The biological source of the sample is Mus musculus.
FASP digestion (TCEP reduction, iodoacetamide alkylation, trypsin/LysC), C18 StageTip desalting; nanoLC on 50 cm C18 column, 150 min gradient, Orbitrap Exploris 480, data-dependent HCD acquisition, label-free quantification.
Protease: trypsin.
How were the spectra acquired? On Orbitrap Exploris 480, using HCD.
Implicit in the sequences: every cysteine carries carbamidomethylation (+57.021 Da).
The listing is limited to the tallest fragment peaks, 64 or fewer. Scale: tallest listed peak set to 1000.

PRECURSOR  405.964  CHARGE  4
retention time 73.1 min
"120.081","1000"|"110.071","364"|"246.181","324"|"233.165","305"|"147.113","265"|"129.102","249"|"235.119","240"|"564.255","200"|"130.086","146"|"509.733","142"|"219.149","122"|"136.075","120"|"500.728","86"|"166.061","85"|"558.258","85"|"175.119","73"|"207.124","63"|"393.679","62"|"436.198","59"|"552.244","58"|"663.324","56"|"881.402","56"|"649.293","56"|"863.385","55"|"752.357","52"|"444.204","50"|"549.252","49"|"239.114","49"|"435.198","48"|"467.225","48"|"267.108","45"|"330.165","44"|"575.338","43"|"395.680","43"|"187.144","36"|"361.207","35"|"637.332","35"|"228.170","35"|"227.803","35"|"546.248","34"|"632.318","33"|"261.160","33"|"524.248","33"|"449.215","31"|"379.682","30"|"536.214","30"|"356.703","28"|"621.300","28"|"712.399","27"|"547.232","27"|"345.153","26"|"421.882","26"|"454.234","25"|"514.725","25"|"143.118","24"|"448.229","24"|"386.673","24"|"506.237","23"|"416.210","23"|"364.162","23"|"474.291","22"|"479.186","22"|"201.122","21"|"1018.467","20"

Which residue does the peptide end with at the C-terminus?
That is lysine (K).

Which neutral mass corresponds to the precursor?
Mass (neutral) 1619.827 Da, computed as (m/z − 1.00728) × 4.

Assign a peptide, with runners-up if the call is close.
  FIPHEN[+0.9840]GIHTIDVK - probable

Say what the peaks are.
120.081 imm. F | 110.071 imm. H | 246.181 y2 | 233.165 a2 | 147.113 y1 | 129.102 y1-H2O | 235.119 int(PH) | 130.086 y1-NH3 | 207.124 int(PH-CO) | 649.293 int(PHEN[+0.9840]GI) | 239.114 int(HT) | 467.225 int(HTID) | 267.108 int(HE) | 330.165 int(TID) | 575.338 y5 | 361.207 y3 | 228.170 y2-H2O | 632.318 y11²⁺ | 261.160 b2 | 356.703 y6²⁺ | 712.399 y6 | 421.882 y11³⁺ | 454.234 y12³⁺ | 364.162 int(PHE) | 474.291 y4 | 479.186 int(PHEN[+0.9840])